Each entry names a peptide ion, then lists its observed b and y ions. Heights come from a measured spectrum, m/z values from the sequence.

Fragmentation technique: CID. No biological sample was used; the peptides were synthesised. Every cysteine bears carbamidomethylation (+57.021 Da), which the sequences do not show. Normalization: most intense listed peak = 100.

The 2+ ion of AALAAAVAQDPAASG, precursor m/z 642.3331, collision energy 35
234.11	2	y3
327.20	12	b4
398.24	32	b5
402.20	44	y5
469.28	98	b6
517.23	100	y6
568.35	50	b7
767.44	82	b9
815.39	84	y9
882.47	52	b10
886.43	22	y10
957.46	12	y11
979.52	6	b11
1050.56	16	b12
1121.59	84	b13

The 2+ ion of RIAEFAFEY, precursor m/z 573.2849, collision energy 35
182.08	27	y1
270.19	1	b2
311.12	22	y2
341.23	3	b3
344.69	2	b6++
418.23	17	b7++
458.19	21	y3
470.27	13	b4
482.75	100	b8++
529.23	9	y4
617.34	17	b5
676.30	9	y5
688.38	50	b6
805.34	3	y6
835.45	86	b7
964.49	97	b8

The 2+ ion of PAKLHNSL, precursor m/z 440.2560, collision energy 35
132.10	1	y1
169.10	12	b2
219.13	9	y2
235.62	1	y4++
274.17	2	b5++
297.19	8	b3
331.19	23	b6++
333.18	8	y3
356.21	8	y6++
374.71	100	b7++
391.73	17	y7++
410.28	13	b4
470.24	14	y4
547.34	29	b5
583.32	15	y5
661.38	11	b6
711.41	32	y6
748.41	2	b7
782.45	18	y7

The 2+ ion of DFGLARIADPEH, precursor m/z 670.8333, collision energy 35
285.12	2	y2
320.12	2	b3
382.17	41	y3
497.20	6	y4
539.79	3	y10++
568.24	2	y5
593.30	1	b11++
613.32	16	y11++
660.35	2	b6
681.32	2	y6
773.43	4	b7
837.42	2	y7
844.47	21	b8
908.46	5	y8
959.49	100	b9
1056.55	1	b10
1078.56	1	y10
1185.59	24	b11

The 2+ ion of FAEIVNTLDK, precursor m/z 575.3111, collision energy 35
219.11	29	b2
262.14	29	y2
345.20	2	y6++
348.16	40	b3
375.22	46	y3
461.24	32	b4
466.26	6	y8++
476.27	11	y4
560.31	24	b5
590.31	53	y5
674.35	4	b6
689.38	100	y6
775.40	2	b7
802.47	54	y7
888.48	6	b8
931.51	94	y8
1002.55	12	y9
1003.51	8	b9

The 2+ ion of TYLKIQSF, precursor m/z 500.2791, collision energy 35
166.09	5	y1
253.12	13	y2
253.65	1	b4++
265.12	40	b2
378.20	12	b3
381.18	2	y3
417.74	3	b7++
449.76	3	y7++
619.38	3	b5
622.36	20	y5
735.44	100	y6
747.44	19	b6
834.47	8	b7

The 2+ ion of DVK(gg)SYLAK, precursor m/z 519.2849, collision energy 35
215.10	9	b2
218.15	10	y2
331.23	8	y3
412.24	100	y6++
457.24	37	b3
461.77	37	y7++
494.30	12	y4
544.27	3	b4
581.33	76	y5
707.34	2	b5
820.42	8	b6
823.47	58	y6
891.46	11	b7

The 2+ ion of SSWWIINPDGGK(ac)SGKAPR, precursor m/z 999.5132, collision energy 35
343.21	11	y3
361.15	4	b3
471.30	2	y4
528.33	5	y5
547.23	14	b4
556.30	4	y11++
613.32	4	y12++
615.36	11	y6
660.31	18	b5
669.86	4	y13++
726.40	8	y14++
773.40	9	b6
785.46	3	y7
819.44	16	y15++
828.41	14	b15++
842.48	6	y8
863.93	1	b16++
887.44	7	b7
899.51	57	y9
912.46	12	b17++
956.00	3	y17++
984.49	2	b8
1014.53	6	y10
1099.52	3	b9
1111.59	100	y11
1156.54	1	b10
1225.63	73	y12
1338.71	40	y13
1383.67	1	b12
1451.80	10	y14
1637.88	2	y15
1655.82	10	b15
1726.85	4	b16

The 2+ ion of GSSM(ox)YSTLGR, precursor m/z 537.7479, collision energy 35
175.12	8	y1
232.09	33	b3
345.22	25	y3
379.13	18	b4
446.27	38	y4
465.72	100	y8++
509.24	21	y9++
533.30	54	y5
629.22	13	b6
696.37	89	y6
730.27	7	b7
843.36	36	b8
900.38	7	b9
930.43	5	y8

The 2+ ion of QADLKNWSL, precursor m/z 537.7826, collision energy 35
219.13	50	y2
405.21	33	y3
428.21	33	b4
472.24	83	b8++
519.26	50	y4
647.35	100	y5
760.44	33	y6
856.43	17	b7
875.46	50	y7

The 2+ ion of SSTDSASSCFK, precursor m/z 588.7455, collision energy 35
175.07	3	b2
294.18	8	y2
391.15	19	b4
454.21	19	y3
478.18	22	b5
501.71	76	y9++
541.24	54	y4
545.23	11	y10++
549.22	32	b6
628.28	100	y5
636.25	19	b7
699.31	59	y6
723.28	8	b8
786.35	59	y7
883.31	11	b9
901.37	49	y8
1002.42	43	y9
1030.38	14	b10

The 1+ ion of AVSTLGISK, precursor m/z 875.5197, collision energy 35
258.14	3	b3
347.23	17	y3
359.19	14	b4
404.25	91	y4
472.28	30	b5
517.33	54	y5
529.30	38	b6
618.38	55	y6
642.38	44	b7
705.41	100	y7
729.41	28	b8
804.48	8	y8

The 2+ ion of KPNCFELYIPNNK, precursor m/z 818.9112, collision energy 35
261.16	3	y2
340.20	8	b3
375.20	5	y3
445.22	1	b7++
472.25	76	y4
500.23	3	b4
526.75	1	b8++
569.30	1	y9++
583.29	1	b9++
585.34	14	y5
631.82	1	b10++
647.30	8	b5
649.32	1	y10++
688.84	3	b11++
706.34	1	y11++
745.86	4	b12++
748.40	11	y6
754.86	5	y12++
776.34	16	b6
861.48	8	y7
889.42	10	b7
990.53	6	y8
1052.49	17	b8
1137.59	9	y9
1165.57	100	b9
1262.62	2	b10
1297.62	15	y10
1376.67	3	b11
1490.71	1	b12

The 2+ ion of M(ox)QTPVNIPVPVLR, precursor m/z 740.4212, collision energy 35
276.10	14	b2
288.20	4	y2
377.15	26	b3
484.32	51	y4
552.35	7	y10++
573.27	11	b5
583.39	4	y5
602.87	14	y11++
666.90	4	y12++
680.45	100	y6
687.31	10	b6
793.53	15	y7
800.40	42	b7
897.45	3	b8
907.57	23	y8
996.52	32	b9
1006.64	3	y9
1093.57	1	b10
1103.69	94	y10
1192.64	7	b11
1204.74	17	y11
1305.72	7	b12
1332.80	3	y12